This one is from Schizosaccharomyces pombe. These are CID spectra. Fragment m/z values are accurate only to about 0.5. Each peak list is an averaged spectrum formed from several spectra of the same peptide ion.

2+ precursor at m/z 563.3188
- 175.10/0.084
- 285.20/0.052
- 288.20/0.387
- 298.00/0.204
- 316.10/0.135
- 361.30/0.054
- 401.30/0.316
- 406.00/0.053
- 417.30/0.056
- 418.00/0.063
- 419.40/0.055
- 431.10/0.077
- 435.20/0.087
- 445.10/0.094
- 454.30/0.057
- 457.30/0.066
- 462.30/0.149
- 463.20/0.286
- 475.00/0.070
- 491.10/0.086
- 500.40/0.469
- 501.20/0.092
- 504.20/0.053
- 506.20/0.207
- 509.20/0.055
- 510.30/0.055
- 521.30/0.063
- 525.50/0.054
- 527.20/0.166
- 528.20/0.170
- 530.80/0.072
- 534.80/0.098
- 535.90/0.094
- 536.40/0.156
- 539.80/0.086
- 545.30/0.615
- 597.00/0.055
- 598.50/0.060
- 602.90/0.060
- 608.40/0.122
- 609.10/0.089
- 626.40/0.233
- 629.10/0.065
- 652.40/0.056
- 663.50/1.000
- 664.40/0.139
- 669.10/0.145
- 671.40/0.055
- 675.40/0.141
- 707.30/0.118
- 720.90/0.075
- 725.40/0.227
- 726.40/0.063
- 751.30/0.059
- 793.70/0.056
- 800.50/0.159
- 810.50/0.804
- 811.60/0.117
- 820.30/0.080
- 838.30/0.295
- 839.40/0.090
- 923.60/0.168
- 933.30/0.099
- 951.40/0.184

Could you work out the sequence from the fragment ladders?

The precursor ion at m/z 563.3188 carries charge 2+, so its neutral mass is 1124.623 Da.

y fragments, read from the C-terminus, starting with one water and one proton (19.018):
y ion 401.30: +382.28 = a gap of unknown composition
y ion 500.40: +99.10 = V
y ion 663.50: +163.10 = Y
y ion 810.50: +147.00 = F
y ion 923.60: +113.10 = L/I
Remainder from the last y ion to MH+: 202.03 = a gap (could be A + M, or C + V, or D + S, or T + T, in either order)

Beginning at a proton (1.007), read the b ions from the N-terminus:
b ion 316.10: +315.09 = a gap (could be E + W, in either order)
b ion 463.20: +147.10 = F
b ion 626.40: +163.20 = Y
b ion 725.40: +99.00 = V
b ion 838.30: +112.90 = L/I
b ion 951.40: +113.10 = L/I
MH+ - H2O - last b ion: 156.22 = R

What the steps support is [202.03 Da]LFYVLLR; they leave the rest open. Mass does not tell L from I, so L stands for either.

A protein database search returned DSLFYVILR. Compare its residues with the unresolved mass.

202.03 Da is DS, whose residues add up to 202.059.
Peptide mass: 1124.623 Da (calculated).

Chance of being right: 99%
Annotation: {"y1 or a2": 175.10, "y2 or a3": 288.20, "b3": 316.10, "y3": 401.30, "y6²⁺": 406.00, "a4": 435.20, "y7²⁺": 462.30, "b4": 463.20, "y4": 500.40, "y4 iso1": 501.20, "b5": 626.40, "y5": 663.50, "y5 iso1": 664.40, "b6-H2O": 707.30, "b6": 725.40, "b6 iso1": 726.40, "y6": 810.50, "y6 iso1": 811.60, "b7": 838.30, "b7 iso1": 839.40, "y7": 923.60, "b8": 951.40}